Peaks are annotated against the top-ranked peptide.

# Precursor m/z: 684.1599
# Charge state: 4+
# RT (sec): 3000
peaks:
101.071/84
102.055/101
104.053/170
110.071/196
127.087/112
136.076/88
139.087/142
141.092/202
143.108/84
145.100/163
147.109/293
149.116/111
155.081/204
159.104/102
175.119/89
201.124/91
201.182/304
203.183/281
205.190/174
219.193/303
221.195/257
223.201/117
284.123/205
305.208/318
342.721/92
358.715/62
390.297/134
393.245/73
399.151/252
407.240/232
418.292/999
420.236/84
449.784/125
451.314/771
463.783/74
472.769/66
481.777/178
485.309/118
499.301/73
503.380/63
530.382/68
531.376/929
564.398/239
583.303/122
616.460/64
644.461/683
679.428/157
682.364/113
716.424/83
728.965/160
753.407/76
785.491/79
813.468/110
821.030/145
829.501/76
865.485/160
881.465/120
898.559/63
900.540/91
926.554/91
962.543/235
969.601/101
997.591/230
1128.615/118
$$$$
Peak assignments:
102.055 → immonium E
104.053 → immonium M
127.087 → int. PG-28
155.081 → int. PG
284.123 → int. PGE
305.208 → tag ion
390.297 → a1
399.151 → int. PGED
418.292 → b1
451.314 → y1
472.769 → y6-18^2+
481.777 → y6^2+
503.380 → a2
531.376 → b2
564.398 → y2
616.460 → a3
644.461 → b3
679.428 → y3
716.424 → int. PGK(itraq8)E
728.965 → b8^2+
813.468 → int. PPGK(itraq8)E
821.030 → b10^2+
829.501 → int. PGK(itraq8)EL
865.485 → y5
900.540 → int. PGK(itraq8)ELA
926.554 → b12-17^2+
962.543 → y6
Candidates, best first:
#1 (itraq8)-IILPPGK(itraq8)ELAMPGEDLK(itraq8), secure
Chemical formula: C104[13C]21H213N28[15N]3O33S; Theoretical neutral mass: 2732.6278 Da; Share of listed intensity explained: 57%; Backbone bonds with an ion: 10 of 16; Residues the ladder does not order: P4-E8, L9-A10, G13-E14

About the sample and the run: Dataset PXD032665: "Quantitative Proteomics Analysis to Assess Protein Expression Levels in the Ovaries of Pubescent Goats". The origin of the sample is Capra hircus. Digestion: trypsin. Instrument of acquisition: Q Exactive HF.